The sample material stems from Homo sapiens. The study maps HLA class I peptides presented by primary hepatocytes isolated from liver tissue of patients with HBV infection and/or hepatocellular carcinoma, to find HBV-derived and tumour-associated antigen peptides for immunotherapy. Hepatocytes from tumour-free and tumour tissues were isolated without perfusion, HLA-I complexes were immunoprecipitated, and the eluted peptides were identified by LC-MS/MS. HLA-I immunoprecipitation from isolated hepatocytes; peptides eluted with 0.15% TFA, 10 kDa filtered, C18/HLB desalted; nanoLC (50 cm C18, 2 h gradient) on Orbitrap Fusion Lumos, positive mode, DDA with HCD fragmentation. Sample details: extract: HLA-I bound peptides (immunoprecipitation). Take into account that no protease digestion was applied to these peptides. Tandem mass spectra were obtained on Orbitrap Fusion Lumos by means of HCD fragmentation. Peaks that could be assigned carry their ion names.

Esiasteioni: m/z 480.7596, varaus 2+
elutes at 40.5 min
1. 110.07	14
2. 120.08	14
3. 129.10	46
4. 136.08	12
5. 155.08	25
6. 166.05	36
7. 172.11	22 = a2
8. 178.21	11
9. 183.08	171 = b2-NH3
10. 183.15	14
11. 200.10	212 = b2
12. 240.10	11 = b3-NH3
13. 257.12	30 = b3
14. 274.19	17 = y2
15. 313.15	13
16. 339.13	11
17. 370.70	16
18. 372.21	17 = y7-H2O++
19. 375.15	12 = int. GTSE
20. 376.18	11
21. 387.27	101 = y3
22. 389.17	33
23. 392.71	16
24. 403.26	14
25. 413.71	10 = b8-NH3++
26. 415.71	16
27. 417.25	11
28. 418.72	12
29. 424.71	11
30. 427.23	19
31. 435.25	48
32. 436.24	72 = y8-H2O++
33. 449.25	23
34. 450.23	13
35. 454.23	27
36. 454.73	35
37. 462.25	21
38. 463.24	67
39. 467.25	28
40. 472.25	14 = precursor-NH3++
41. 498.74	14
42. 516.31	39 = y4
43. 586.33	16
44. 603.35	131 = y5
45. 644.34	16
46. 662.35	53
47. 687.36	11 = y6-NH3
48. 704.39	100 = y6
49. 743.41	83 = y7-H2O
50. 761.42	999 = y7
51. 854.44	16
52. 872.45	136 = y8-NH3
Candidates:
#1 AQGTSELRV (0.99)
Calculated mass: 959.5036 Da
Bond coverage: 6 of 8
Measured neutral mass: 959.505 Da